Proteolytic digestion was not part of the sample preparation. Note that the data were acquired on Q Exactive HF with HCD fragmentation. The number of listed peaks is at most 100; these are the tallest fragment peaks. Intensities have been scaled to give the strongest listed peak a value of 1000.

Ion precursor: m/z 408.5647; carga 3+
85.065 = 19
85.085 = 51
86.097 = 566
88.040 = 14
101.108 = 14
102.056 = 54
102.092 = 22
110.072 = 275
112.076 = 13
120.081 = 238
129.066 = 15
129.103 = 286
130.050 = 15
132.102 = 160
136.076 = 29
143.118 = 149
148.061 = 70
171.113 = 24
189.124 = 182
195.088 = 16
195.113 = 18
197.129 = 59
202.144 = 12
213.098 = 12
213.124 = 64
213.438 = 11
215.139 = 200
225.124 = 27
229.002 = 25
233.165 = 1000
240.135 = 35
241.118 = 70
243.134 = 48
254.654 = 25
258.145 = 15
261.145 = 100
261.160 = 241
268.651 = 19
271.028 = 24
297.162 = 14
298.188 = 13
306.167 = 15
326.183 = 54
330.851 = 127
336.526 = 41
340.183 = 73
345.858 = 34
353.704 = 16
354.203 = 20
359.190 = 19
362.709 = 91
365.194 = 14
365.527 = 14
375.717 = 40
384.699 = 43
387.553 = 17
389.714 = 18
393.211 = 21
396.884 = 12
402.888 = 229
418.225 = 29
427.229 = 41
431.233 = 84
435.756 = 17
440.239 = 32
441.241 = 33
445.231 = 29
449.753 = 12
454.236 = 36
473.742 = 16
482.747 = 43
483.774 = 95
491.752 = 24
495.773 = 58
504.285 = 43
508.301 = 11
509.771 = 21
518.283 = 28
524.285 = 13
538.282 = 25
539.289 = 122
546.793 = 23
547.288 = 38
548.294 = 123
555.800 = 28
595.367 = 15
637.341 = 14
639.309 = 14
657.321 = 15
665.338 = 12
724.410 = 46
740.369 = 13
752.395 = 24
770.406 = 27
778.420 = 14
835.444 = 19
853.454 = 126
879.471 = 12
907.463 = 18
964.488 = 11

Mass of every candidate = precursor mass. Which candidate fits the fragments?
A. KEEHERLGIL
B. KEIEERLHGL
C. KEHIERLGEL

(B)
For the b and y ions, the match counts are 5 for A, 16 for B and 7 for C.

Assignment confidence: near certain
Fragment assignments:
* 86.097 = imm L/I
* 101.108 = a1
* 102.056 = imm E
* 110.072 = imm H
* 132.102 = y1
* 171.113 = y2-H2O
* 189.124 = y2
* 240.135 = b2-H2O
* 241.118 = b2-NH3
* 258.145 = b2
* 298.188 = y5(2+)
* 326.183 = y3
* 353.704 = y6-H2O(2+)
* 354.203 = b3-NH3
* 362.709 = y6(2+)
* 384.699 = b6-NH3(2+)
* 393.211 = b6(2+)
* 402.888 = p-NH3(3+)
* 418.225 = y7-H2O(2+)
* 427.229 = y7(2+)
* 441.241 = b7-NH3(2+)
* 449.753 = b7(2+)
* 483.774 = y8(2+)
* 509.771 = b8-NH3(2+)
* 518.283 = b8(2+)
* 538.282 = b9-NH3(2+)
* 539.289 = y9-H2O(2+)
* 546.793 = b9(2+)
* 548.294 = y9(2+)
* 595.367 = y5
* 724.410 = y6
* 835.444 = y7-H2O
* 853.454 = y7